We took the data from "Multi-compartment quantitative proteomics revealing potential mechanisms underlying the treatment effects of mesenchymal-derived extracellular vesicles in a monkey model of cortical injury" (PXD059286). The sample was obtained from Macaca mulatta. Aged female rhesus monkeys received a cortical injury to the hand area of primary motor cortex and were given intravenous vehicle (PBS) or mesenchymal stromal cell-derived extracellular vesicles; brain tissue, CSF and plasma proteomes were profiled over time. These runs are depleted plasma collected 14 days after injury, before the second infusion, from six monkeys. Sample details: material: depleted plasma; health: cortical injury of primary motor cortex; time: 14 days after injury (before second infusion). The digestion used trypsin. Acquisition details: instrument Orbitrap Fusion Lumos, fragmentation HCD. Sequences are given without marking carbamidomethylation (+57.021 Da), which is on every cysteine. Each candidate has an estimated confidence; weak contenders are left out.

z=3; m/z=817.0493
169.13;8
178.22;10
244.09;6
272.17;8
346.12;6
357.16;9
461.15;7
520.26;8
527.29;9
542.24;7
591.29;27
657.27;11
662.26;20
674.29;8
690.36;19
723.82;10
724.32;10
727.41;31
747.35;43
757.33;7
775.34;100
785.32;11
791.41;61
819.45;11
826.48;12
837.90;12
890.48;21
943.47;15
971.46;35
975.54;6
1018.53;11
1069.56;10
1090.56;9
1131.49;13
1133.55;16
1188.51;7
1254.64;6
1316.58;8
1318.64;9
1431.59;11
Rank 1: REECSIPVCGQDQVTVAM(ox)TPR (0.99)
Mods: oxidation on M18; Formula: C98H165N31O36S3; Monoisotopic mass: 2448.1196 Da; Mass error: +2.7 ppm
Peaks accounted for: 244.09: internal QD, 272.17: y2, 346.12: internal CGQ, 357.16: internal PVC, 461.15: internal CGQD, 520.26: y4, 527.29: y5-CH4SO, 542.24: internal PVCGQ, 591.29: y5, 657.27: internal PVCGQD, 662.26: b5, 690.36: y6, 727.41: y7-CH4SO, 747.35: a6, 757.33: b6-H2O, 775.34: b6, 791.41: y7, 826.48: y8-CH4SO, 837.90: y15^2+, 890.48: y8, 943.47: a8, 971.46: b8, 1018.53: y9, 1069.56: y10-CH4SO, 1131.49: b9, 1133.55: y10, 1188.51: b10, 1254.64: y12-CH4SO, 1316.58: b11, 1318.64: y12, 1431.59: b12